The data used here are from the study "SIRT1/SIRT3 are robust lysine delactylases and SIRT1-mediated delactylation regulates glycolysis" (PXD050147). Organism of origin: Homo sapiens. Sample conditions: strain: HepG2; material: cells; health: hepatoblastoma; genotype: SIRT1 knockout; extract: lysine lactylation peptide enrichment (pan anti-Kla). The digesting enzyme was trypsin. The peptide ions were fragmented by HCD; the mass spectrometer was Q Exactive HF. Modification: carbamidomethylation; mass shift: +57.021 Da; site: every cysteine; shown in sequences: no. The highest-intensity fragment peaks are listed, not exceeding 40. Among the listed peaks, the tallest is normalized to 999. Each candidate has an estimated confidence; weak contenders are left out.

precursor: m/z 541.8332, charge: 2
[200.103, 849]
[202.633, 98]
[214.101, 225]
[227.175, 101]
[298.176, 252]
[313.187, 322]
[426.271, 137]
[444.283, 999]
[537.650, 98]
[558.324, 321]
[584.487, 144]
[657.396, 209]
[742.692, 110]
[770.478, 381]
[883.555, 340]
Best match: AQLLVNPK[Lactyl]K
How sure: highly likely, 85%
Alternatives: AQLLVNPKK[Lactyl] (less likely, 5%)
The fragments leave the site open.
Modifications: lactylation on K8; Chemical formula: C49H87N13O14; Error: +2.1 ppm; Cleavages seen: 5 of 8; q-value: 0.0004; Species: Homo sapiens; Observed mass: 1081.652 Da; Order not shown by the fragments: A1-Q2, P7-K9
Annotated peaks under the best match:
  444.283 y3
  558.324 y4
  657.396 y5
  770.478 y6
  883.555 y7
  200.103 b2
  313.187 b3
  426.271 b4
  227.175 int. LL
  298.176 int. PK[Lactyl]